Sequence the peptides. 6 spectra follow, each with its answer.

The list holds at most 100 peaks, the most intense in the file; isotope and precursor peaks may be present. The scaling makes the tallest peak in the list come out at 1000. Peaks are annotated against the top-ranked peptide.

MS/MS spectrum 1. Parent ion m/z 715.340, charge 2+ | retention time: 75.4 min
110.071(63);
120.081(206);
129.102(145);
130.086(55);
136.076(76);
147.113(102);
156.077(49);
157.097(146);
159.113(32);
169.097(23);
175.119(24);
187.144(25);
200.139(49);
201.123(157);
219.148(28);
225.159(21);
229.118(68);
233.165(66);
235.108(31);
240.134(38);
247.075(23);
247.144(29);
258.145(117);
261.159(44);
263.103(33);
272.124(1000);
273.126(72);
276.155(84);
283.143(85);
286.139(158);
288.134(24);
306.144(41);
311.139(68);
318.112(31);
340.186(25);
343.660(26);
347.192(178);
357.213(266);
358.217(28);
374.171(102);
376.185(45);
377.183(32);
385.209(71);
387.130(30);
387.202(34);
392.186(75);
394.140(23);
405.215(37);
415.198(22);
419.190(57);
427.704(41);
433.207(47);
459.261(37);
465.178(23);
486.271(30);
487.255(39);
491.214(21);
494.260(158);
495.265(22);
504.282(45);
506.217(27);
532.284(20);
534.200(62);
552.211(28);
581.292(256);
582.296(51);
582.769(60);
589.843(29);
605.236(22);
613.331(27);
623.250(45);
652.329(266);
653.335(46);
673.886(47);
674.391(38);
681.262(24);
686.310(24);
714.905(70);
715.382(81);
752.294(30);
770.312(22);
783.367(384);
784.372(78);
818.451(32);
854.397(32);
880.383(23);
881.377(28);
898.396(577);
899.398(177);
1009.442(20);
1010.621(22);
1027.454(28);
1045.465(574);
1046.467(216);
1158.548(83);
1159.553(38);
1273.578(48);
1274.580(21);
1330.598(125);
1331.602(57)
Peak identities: y1 at 147.113, y2 at 276.155, y3 at 347.192, y4 at 494.260, y5 at 581.292, y6 at 652.329, y7 at 783.367, y7++ at 392.186, y8 at 898.396, y9 at 1045.465, y10 at 1158.548, y11 at 1273.578, y12 at 1330.598, b2 at 157.097, b3 at 272.124, b4 at 385.209, y1-NH3 at 130.086, y2-H2O at 258.145, y8-H2O at 880.383, y8-NH3 at 881.377, y9-H2O at 1027.454, a2 at 129.102, a4 at 357.213, DL-CO internal at 201.123, DL internal at 229.118, LF-CO internal at 233.165, SF internal at 235.108, DM internal at 247.075, LF internal at 261.159, FD internal at 263.103, GDL internal at 286.139, ASF-H2O internal at 288.134, ASF internal at 306.144, DMA internal at 318.112, DLF internal at 376.185, ASFA internal at 377.183, FDM internal at 394.140, GDLF internal at 433.207, FDMA internal at 465.178, DLFD internal at 491.214, imm. F at 120.081, b3 M+1 at 273.126, a4 M+1 at 358.217, y4 M+1 at 495.265, y5 M+1 at 582.296, y6 M+1 at 653.335, y7 M+1 at 784.372, y8 M+1 at 899.398, y9 M+1 at 1046.467, y10 M+1 at 1159.553, y11 M+1 at 1274.580, y12 M+1 at 1331.602
Best candidate: VGDLFDMASFAEK
Confidence: 0.99

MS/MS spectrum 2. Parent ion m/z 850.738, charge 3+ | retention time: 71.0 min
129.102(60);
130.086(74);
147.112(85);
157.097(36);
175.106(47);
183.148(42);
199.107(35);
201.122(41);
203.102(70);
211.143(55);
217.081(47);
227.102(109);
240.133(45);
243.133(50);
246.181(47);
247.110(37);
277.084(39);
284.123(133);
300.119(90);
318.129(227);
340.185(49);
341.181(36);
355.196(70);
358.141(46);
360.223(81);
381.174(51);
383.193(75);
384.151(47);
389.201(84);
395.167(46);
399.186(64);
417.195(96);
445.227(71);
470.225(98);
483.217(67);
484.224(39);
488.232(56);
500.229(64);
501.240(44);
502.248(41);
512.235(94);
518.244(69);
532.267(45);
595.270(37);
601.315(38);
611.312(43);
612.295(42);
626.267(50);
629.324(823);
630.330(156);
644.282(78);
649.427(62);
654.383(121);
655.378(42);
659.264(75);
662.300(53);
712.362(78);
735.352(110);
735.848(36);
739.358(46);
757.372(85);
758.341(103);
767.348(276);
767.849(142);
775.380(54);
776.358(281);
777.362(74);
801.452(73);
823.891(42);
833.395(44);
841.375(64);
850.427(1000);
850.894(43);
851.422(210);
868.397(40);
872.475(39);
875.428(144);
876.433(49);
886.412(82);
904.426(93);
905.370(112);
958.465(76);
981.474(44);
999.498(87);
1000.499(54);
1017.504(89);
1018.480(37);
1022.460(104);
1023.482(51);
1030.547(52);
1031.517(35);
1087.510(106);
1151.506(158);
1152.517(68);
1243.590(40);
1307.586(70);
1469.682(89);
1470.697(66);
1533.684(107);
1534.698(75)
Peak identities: y1 at 147.112, y2 at 246.181, y3 at 360.223, y5 at 532.267, y6 at 629.324, y7 at 776.358, y8 at 875.428, y9 at 1022.460, y10 at 1151.506, y12 at 1307.586, y14 at 1533.684, y14++ at 767.348, y15++ at 823.891, b2 at 203.102, b3 at 318.129, b4 at 417.195, b5 at 518.244, b7 at 662.300, b8 at 775.380, b9 at 904.426, b10 at 1017.504, b12 at 1243.590, y1-H2O at 129.102, y1-NH3 at 130.086, y6-H2O at 611.312, y6-NH3 at 612.295, y7-CH4SO at 712.362, y7-H2O at 758.341, y9-CH4SO at 958.465, y10-CH4SO at 1087.510, y14-CH4SO at 1469.682, y14-CH4SO++ at 735.352, b3-H2O at 300.119, b4-H2O at 399.186, b5-H2O at 500.229, b7-H2O at 644.282, b8-H2O at 757.372, b9-H2O at 886.412, b10-H2O at 999.498, a2 at 175.106, a4 at 389.201, a9 at 876.433, GV internal at 157.097, LP-CO internal at 183.148, PE-CO internal at 199.107, VT internal at 201.122, LP internal at 211.143, TD internal at 217.081, PE internal at 227.102, IE internal at 243.133, M(+15.99)V internal at 247.110, EM(+15.99) internal at 277.084, PEG internal at 284.123, ELP internal at 340.185, PEGV internal at 383.193, PGDN internal at 384.151, PGDNV internal at 483.217, PEGVE internal at 512.235, PEGVEM(+15.99) internal at 659.264, PGDNV internal M+1 at 484.224, y6 M+1 at 630.330, y14-CH4SO++ M+1 at 735.848, y14++ M+1 at 767.849, y7 M+1 at 777.362, b10-H2O M+1 at 1000.499, y10 M+1 at 1152.517, y14-CH4SO M+1 at 1470.697, y14 M+1 at 1534.698
Best candidate: TTDVTGSIELPEGVEM(+15.99)VM(+15.99)PGDNVK
Confidence: 0.99

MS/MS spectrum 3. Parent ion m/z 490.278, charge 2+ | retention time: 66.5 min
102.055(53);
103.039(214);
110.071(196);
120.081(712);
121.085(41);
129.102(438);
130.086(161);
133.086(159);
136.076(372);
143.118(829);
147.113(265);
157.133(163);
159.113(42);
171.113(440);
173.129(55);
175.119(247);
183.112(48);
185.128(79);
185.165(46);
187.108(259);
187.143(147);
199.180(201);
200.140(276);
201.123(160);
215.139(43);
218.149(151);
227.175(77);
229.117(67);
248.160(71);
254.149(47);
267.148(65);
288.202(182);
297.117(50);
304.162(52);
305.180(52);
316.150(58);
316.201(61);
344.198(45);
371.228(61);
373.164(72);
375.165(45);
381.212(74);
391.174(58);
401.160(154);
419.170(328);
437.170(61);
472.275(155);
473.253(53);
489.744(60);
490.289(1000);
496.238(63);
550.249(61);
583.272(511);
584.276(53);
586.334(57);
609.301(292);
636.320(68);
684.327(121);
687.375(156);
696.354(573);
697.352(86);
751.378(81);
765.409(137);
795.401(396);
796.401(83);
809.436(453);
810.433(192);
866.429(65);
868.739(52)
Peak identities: y1 at 147.113, y2 at 218.149, y3 at 381.212, y4 at 496.238, y5 at 583.272, y6 at 696.354, y7 at 809.436, b2 at 171.113, y1-H2O at 129.102, y1-NH3 at 130.086, y2-H2O at 200.140, y2-NH3 at 201.123, a2 at 143.118, LSD internal at 316.150, imm. Y at 136.076, y5 M+1 at 584.276, y6 M+1 at 697.352, y7 M+1 at 810.433
Best candidate: AVILSDYAK
Confidence: 0.99

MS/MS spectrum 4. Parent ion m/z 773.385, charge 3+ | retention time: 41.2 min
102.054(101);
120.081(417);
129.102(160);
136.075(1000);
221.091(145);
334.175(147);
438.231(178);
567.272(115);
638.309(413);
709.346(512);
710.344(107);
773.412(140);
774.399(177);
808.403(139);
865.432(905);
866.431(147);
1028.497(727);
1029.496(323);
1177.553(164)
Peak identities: y4 at 438.231, y5 at 567.272, y6 at 638.309, y7 at 709.346, y9 at 865.432, y10 at 1028.497, b2 at 221.091, b3 at 334.175, b12 at 1177.553, y1-H2O at 129.102, imm. E at 102.054, imm. Y at 136.075, y7 M+1 at 710.344, y9 M+1 at 866.431, y10 M+1 at 1029.496
Best candidate: YGIVGVEMEAAGIYGVAAEYGAK
Confidence: 0.90

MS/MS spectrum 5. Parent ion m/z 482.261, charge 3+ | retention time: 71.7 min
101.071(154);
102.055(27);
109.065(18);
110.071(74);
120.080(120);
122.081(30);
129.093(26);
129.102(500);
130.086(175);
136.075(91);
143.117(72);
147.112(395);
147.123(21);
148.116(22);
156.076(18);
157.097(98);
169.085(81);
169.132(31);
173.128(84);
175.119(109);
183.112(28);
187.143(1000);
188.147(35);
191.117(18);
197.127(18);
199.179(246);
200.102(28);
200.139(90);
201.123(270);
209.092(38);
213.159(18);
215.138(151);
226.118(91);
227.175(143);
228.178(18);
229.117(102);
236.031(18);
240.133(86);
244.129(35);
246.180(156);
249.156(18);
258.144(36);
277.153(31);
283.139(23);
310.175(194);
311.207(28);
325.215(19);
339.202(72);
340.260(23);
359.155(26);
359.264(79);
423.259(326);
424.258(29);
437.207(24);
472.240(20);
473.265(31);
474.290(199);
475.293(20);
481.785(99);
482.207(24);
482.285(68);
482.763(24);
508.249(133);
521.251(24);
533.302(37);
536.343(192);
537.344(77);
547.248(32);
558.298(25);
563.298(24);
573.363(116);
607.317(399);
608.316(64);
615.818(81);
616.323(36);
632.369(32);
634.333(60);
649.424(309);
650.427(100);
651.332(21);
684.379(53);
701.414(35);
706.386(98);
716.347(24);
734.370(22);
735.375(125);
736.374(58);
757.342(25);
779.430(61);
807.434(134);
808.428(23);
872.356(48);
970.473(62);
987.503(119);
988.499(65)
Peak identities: y1 at 147.112, y2 at 246.180, y3 at 359.264, y4 at 474.290, y5 at 573.363, y6 at 701.414, y9 at 987.503, y10++ at 558.298, y11++ at 615.818, b2 at 215.138, y1-H2O at 129.102, y1-NH3 at 130.086, y9-NH3 at 970.473, b2-H2O at 197.127, a2 at 187.143, DKD internal at 359.155, LDKD internal at 472.240, imm. Q at 101.071, y1 M+1 at 148.116, a2 M+1 at 188.147, y4 M+1 at 475.293, y11++ M+1 at 616.323, y9 M+1 at 988.499
Best candidate: TLDKDGNQVDIVK
Confidence: 0.99

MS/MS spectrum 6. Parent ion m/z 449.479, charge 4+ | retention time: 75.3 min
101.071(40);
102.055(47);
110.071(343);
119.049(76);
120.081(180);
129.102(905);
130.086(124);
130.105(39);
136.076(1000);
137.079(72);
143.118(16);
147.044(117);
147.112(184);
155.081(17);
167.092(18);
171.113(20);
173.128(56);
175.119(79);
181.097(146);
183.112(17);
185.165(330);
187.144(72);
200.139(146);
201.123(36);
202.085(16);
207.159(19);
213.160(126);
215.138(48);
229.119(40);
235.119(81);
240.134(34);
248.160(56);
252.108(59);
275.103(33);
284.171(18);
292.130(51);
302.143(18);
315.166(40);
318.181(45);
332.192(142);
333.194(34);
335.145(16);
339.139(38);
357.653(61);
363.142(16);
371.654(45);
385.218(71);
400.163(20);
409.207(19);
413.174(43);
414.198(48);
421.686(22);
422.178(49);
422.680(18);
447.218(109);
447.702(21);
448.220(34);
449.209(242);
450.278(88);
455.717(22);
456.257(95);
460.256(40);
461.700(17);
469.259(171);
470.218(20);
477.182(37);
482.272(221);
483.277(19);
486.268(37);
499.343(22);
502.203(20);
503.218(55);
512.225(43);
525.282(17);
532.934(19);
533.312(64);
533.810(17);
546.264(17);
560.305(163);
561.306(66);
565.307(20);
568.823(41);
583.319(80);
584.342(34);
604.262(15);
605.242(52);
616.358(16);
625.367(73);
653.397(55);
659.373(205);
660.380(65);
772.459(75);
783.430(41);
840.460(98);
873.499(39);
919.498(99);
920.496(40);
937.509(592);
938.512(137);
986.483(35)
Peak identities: y1 at 147.112, y3 at 332.192, y4 at 447.218, y5 at 560.305, y6 at 659.373, y7 at 772.459, y8 at 873.499, b2 at 292.130, b9++ at 461.700, b10++ at 512.225, y1-H2O at 129.102, y1-NH3 at 130.086, y3-NH3 at 315.166, b2-NH3 at 275.103, b10-H2O++ at 503.218, GGH internal at 252.108, IDGQ internal at 414.198, imm. Q at 101.071, imm. H at 110.071, imm. Y at 136.076, y1-H2O M+1 at 130.105, imm. Y M+1 at 137.079, y3 M+1 at 333.194, y4 M+1 at 448.220, y5 M+1 at 561.306, y6 M+1 at 660.380
Best candidate: YQGGHNAGHTLVIDGQK
Confidence: 0.99

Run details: Sampled organism(s): Vibrio cholerae O1 biovar El Tor str. N16961. Proteins were proteolysed with trypsin. For these measurements the instrument was Q Exactive Plus and fragmentation was done by HCD.